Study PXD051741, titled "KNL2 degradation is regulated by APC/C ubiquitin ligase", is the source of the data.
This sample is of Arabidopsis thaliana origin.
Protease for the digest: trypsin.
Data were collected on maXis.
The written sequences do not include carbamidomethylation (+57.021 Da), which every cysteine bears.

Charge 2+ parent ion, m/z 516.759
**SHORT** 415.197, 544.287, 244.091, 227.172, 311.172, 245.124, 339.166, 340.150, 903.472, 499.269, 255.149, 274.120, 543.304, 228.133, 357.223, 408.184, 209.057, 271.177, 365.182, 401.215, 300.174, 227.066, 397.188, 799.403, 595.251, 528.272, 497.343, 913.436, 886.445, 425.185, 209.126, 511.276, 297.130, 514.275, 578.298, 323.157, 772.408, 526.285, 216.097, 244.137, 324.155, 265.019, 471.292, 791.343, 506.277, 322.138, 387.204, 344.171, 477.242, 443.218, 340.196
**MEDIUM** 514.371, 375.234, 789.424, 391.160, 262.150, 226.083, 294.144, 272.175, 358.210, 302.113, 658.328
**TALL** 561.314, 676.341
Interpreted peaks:
262.150  y2 +SR
375.234  y3 +L
561.314  y4 +W
676.341  y5 +D
789.424  y6 +L
903.472  y7 +N
244.091  b2 +EN
244.137  y2-H2O
245.124  y2-NH3
357.223  y3-H2O
358.210  y3-NH3
543.304  y4-H2O
544.287  y4-NH3
658.328  y5-H2O
886.445  y7-NH3
226.083  b2-H2O
227.066  b2-NH3
339.166  b3-H2O
340.150  b3-NH3
216.097  a2
228.133  internal NL
274.120  internal DW-CO
302.113  internal DW
387.204  internal WLS
415.197  internal LDW
Best candidate: ENLDWLSR, 0.99
PTMs: none | Molecular formula: C45H69N13O15 | Monoisotopic mass: 1031.5036 Da | Share of listed intensity explained: 66% | Backbone bonds with an ion: 6 of 7 | Neutral mass: 1031.503 Da